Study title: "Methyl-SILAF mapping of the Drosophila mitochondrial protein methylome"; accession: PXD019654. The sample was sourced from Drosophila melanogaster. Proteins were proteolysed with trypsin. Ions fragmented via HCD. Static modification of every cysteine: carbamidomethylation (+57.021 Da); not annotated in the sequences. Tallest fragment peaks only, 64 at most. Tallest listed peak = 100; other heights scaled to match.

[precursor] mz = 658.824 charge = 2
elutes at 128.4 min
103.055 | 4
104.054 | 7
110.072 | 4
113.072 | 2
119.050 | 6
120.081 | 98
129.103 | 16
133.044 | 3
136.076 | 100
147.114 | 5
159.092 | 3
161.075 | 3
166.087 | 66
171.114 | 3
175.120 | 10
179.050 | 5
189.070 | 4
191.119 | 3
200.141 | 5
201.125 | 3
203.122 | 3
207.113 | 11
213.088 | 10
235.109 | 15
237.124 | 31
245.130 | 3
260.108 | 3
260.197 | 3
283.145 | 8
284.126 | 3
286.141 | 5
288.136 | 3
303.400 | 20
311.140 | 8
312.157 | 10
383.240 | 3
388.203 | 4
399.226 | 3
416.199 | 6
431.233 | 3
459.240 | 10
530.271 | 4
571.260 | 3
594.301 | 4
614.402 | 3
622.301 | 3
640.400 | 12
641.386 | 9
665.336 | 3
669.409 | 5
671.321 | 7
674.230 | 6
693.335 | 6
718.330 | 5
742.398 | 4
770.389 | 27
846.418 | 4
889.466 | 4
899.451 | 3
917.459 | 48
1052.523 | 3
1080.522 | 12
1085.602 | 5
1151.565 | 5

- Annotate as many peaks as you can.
  y1 166.087 | y2 237.124 | b2 200.141 | b4 388.203 | b5 459.240 | b7 671.321 | b8 770.389 | b9 917.459 | b10 1080.522 | b11 1151.565 | b9-H2O 899.451 | a8 742.398 | a9 889.466 | a10 1052.523 | internal GM-CO 161.075 | internal GM 189.070 | internal YA-CO 207.113 | internal PD 213.088 | internal YA 235.109 | internal GMA 260.108 | internal FY-CO 283.145 | internal APD 284.126 | internal FY 311.140 | internal PDV 312.157 | immonium M 104.054 | immonium F 120.081 | immonium Y 136.076

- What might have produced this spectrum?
    AKGMAPDVFYAF (confidence 99%)